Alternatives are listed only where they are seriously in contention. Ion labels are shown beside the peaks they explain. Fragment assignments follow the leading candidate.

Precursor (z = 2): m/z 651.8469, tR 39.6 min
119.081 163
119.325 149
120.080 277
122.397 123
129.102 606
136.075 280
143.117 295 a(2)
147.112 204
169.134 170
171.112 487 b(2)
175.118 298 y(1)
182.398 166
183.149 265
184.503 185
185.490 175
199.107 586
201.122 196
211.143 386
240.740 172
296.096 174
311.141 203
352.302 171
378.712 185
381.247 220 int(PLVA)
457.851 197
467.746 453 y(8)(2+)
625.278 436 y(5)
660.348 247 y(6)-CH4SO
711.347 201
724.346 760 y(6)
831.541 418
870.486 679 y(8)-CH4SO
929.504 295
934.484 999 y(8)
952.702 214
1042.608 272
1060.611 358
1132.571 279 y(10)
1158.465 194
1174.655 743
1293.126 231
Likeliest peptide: GIPTPLVATM[Oxidation]MR (0.50); GIPTPLVATMM[Oxidation]R (0.40)
Species: Flavobacterium johnsoniae | Precursor neutral mass: 1301.679 Da

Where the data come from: Sample species: Flavobacterium johnsoniae UW101. Experimental condition: strain: UW101; extract: SDS-PAGE gel bands, trypsin digest. The protein sample was treated with trypsin for digestion. Instrument = Orbitrap Fusion Lumos.